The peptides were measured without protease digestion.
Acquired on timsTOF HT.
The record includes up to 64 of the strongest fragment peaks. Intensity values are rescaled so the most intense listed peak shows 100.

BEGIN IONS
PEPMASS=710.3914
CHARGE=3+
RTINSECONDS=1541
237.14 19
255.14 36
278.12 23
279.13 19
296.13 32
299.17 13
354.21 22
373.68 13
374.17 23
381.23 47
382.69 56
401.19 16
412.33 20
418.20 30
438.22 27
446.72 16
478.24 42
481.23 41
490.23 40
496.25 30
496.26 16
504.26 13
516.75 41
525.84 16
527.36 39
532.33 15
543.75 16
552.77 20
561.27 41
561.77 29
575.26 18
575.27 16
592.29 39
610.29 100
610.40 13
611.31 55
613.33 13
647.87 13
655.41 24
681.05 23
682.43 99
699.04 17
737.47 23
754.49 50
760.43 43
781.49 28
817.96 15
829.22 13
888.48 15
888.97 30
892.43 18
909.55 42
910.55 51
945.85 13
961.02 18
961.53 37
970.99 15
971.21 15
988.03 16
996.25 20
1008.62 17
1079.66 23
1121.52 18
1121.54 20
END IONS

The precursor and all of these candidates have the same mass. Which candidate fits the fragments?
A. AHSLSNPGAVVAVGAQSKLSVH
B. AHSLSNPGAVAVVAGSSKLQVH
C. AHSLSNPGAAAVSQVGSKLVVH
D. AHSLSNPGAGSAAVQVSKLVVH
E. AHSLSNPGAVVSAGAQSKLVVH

Choice D (AHSLSNPGAGSAAVQVSKLVVH). Matched b and y ions stand at 9 for A, 9 for B, 12 for C, 21 for D and 12 for E.

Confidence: almost certain, 99%
Annotation:
b6 610.29
y6 682.43
b8++ 382.69
y16++ 760.43
b5-H2O 478.24
y8 909.55
b13++ 561.27
b12-H2O++ 516.75
b11-H2O++ 481.23
b11++ 490.23
b6-H2O 592.29
y2 255.14
b3 296.13
b9++ 418.20
b5 496.25
y7 781.49
b8-NH3++ 374.17
b3-H2O 278.12
y10 1079.66
y3 354.21
b13 1121.54
y20++ 961.02
b10 892.43
y9 1008.62
b10++ 446.72
b19++ 888.48
y13++ 647.87
b8-H2O++ 373.68